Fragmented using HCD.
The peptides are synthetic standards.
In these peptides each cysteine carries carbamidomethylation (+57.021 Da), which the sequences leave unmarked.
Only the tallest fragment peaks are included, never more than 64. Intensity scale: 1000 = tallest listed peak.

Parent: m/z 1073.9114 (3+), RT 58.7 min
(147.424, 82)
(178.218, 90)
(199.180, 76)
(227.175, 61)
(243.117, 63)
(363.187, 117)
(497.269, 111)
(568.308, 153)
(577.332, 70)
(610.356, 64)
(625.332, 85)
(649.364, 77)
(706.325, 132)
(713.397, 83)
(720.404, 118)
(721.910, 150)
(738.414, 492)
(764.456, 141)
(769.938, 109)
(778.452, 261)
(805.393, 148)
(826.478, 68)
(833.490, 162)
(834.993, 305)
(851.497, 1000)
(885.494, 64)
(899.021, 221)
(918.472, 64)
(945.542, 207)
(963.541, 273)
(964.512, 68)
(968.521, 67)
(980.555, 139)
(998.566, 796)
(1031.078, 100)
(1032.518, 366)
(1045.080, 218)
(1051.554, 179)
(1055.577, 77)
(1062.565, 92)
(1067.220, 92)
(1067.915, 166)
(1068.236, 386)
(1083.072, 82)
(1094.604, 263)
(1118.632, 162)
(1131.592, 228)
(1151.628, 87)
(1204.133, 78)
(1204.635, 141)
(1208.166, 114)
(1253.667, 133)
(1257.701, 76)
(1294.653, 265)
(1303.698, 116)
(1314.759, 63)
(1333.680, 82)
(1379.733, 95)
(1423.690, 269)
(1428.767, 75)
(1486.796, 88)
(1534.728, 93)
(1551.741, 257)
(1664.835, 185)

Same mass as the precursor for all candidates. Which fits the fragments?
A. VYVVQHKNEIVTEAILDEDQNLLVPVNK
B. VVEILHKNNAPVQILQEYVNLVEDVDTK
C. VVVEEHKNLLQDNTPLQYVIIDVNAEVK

Candidate B.

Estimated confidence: high, 99%
Matched peaks: {"199.180": "internal IL-CO", "227.175": "internal IL", "363.187": "y3", "649.364": "b12-NH3^2", "706.325": "y6", "713.397": "b13-NH3^2", "721.910": "b13^2", "769.938": "b14-NH3^2", "778.452": "b14^2", "805.393": "y7", "826.478": "b15-NH3^2", "834.993": "b15^2", "899.021": "b16^2", "918.472": "y8", "963.541": "b17^2", "1032.518": "y9", "1045.080": "b18^2", "1051.554": "y18^2", "1067.915": "precursor-H2O^3", "1068.236": "precursor-NH3^3", "1094.604": "b19^2", "1118.632": "b10", "1131.592": "y10", "1151.628": "b20^2", "1208.166": "b21^2", "1257.701": "b22^2", "1294.653": "y11", "1314.759": "b12", "1333.680": "y23^2", "1379.733": "b24^2", "1423.690": "y12", "1486.796": "b26^2", "1534.728": "y13-NH3", "1551.741": "y13", "1664.835": "y14"}